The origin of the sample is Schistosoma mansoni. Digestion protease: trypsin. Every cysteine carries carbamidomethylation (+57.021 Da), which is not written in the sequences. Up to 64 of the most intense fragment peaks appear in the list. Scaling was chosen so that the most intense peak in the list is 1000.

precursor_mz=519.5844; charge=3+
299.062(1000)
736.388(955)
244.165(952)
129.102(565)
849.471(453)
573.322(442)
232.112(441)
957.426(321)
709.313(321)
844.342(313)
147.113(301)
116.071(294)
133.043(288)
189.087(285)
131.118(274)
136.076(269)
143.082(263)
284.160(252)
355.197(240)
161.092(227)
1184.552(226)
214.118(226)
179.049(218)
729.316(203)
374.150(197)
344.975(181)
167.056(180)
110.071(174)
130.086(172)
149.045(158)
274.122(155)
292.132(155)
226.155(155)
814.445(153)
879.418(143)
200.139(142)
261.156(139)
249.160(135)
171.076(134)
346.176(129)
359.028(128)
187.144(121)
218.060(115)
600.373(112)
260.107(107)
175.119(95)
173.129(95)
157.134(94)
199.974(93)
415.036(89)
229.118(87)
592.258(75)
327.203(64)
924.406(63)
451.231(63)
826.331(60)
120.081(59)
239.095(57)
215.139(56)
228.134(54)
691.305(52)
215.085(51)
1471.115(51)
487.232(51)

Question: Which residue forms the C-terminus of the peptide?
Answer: K, lysine.

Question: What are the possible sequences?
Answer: ICVNLIDHSDENK
Assignment confidence: 99%

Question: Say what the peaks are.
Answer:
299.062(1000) [unassigned]
736.388(955) [unassigned]
244.165(952) [unassigned]
129.102(565) [y1-H2O]
849.471(453) [unassigned]
573.322(442) [unassigned]
232.112(441) [unassigned]
957.426(321) [y8]
709.313(321) [unassigned]
844.342(313) [y7]
147.113(301) [y1]
116.071(294) [unassigned]
133.043(288) [imm C(cam)]
189.087(285) [unassigned]
131.118(274) [unassigned]
136.076(269) [unassigned]
143.082(263) [unassigned]
284.160(252) [unassigned]
355.197(240) [unassigned]
161.092(227) [unassigned]
1184.552(226) [y10]
214.118(226) [unassigned]
179.049(218) [unassigned]
729.316(203) [y6]
374.150(197) [unassigned]
344.975(181) [unassigned]
167.056(180) [unassigned]
110.071(174) [imm H]
130.086(172) [y1-NH3]
149.045(158) [unassigned]
274.122(155) [b2]
292.132(155) [unassigned]
226.155(155) [unassigned]
814.445(153) [unassigned]
879.418(143) [unassigned]
200.139(142) [unassigned]
261.156(139) [y2]
249.160(135) [unassigned]
171.076(134) [unassigned]
346.176(129) [unassigned]
359.028(128) [unassigned]
187.144(121) [unassigned]
218.060(115) [unassigned]
600.373(112) [unassigned]
260.107(107) [unassigned]
175.119(95) [unassigned]
173.129(95) [unassigned]
157.134(94) [unassigned]
199.974(93) [unassigned]
415.036(89) [unassigned]
229.118(87) [unassigned]
592.258(75) [y5]
327.203(64) [unassigned]
924.406(63) [unassigned]
451.231(63) [unassigned]
826.331(60) [y7-H2O]
120.081(59) [unassigned]
239.095(57) [unassigned]
215.139(56) [unassigned]
228.134(54) [unassigned]
691.305(52) [unassigned]
215.085(51) [unassigned]
1471.115(51) [unassigned]
487.232(51) [b4]

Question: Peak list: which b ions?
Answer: b2 and b4.